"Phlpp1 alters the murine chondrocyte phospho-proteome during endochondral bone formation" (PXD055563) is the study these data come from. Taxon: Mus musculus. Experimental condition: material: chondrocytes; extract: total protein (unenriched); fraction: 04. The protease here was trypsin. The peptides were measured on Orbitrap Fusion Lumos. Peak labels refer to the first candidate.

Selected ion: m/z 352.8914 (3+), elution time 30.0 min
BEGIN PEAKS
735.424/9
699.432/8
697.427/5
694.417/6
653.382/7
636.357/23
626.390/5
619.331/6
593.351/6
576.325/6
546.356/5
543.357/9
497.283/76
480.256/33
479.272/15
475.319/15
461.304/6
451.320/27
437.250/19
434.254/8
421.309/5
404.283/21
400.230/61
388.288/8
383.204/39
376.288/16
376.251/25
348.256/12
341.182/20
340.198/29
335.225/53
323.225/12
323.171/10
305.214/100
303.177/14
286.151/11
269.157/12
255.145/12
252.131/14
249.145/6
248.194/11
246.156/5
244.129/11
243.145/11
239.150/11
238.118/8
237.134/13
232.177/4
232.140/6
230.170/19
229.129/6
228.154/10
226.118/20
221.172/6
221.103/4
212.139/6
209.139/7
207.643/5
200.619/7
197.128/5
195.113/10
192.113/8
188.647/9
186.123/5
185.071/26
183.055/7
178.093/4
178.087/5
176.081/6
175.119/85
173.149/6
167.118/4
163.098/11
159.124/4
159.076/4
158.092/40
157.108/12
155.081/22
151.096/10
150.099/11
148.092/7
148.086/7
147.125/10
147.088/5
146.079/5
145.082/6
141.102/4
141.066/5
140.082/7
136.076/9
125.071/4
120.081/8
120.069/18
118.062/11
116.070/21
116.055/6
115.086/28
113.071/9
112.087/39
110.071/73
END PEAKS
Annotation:
y1 +R: 175.119
y2 +A: 246.156
y4 +GP: 400.230
y4^2: 200.619
y5 +P: 497.283
y5^2: 249.145
y6 +R: 653.382
b1 +(tmtpro)-V: 404.283
y1-H2O: 157.108
y1-NH3: 158.092
y2-NH3: 229.129
y4-NH3: 383.204
y5-NH3: 480.256
y6-NH3: 636.357
b2-NH3: 543.357
b4-NH3: 697.427
a1: 376.288
internal GPA: 226.118
internal PGPA: 323.171
imm R-NH3: 112.087
tag ion: 305.214
Matches: {"(tmtpro)-VRPGPAR": 0.85, "(tmtpro)-VRPPGAR": 0.10}
Mods: a TMTpro tag on the N-terminus; Elemental formula: C40[13C]7H82N14[15N]2O11; Precursor error: -0.1 ppm; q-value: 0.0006; From protein: Arylsulfatase (Sulf2, Q6ZPV3); Location: 1-7; Taxon: Mus musculus; Measured neutral mass: 1055.652 Da; Order taken from the database: G4-P5